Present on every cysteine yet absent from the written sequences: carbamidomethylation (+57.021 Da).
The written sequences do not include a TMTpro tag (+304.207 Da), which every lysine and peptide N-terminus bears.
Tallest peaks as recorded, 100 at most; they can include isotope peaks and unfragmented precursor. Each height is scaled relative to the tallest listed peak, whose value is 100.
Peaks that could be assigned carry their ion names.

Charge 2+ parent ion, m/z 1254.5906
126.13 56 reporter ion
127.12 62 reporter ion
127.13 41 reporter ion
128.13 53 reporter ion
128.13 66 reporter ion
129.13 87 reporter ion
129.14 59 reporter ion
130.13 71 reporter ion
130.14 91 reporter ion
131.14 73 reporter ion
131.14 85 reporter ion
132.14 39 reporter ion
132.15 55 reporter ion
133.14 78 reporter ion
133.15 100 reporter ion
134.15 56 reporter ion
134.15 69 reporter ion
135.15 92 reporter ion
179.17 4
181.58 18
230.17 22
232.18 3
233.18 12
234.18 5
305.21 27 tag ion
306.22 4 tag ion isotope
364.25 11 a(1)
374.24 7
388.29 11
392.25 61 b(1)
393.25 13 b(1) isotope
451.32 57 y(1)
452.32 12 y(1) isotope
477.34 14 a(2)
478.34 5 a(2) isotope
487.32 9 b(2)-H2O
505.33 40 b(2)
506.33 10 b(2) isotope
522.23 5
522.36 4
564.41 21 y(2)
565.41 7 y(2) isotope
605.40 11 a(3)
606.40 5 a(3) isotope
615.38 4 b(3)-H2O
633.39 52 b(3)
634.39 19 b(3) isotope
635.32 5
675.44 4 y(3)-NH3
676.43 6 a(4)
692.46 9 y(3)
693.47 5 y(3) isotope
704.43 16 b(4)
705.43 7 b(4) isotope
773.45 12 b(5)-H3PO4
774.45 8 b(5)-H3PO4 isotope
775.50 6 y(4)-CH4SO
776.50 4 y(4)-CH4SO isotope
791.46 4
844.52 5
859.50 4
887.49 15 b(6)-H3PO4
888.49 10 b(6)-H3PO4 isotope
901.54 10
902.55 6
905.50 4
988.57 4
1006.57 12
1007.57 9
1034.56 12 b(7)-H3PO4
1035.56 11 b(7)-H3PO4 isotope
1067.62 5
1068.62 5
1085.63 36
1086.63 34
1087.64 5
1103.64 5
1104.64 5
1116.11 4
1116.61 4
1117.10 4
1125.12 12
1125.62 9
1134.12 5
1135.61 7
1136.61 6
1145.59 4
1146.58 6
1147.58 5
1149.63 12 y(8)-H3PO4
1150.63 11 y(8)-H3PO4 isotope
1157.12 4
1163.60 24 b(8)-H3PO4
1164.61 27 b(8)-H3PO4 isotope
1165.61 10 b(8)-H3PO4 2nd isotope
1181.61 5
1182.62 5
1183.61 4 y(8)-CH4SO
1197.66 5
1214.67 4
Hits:
  SIQAS(+79.97)NFEPSGS(+79.97)M(+15.99)QLK (65%)
  SIQASNFEPS(+79.97)GS(+79.97)M(+15.99)QLK (30%)
Too few site-determining ions to place the modification firmly.
Neutral mass: 2507.167 Da

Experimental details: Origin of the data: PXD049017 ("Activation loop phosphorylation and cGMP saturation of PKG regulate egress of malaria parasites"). Source organism: Plasmodium falciparum 3D7. Recorded for this sample: strain: 3D7; material: schizonts; treatment: compound 2 for 2 h then washout for 15 min; extract: phosphopeptides (SMOAC TiO2 and Fe-NTA), high pH reversed-phase fraction; tmt mix: PKG-GFP control, pkg T695A and pkg T695E lines (rapamycin treated), 3 biological x 2 technical replicates; fraction: 4. Protein cleavage by trypsin. MS2 spectra: HCD, acquired on Orbitrap Eclipse.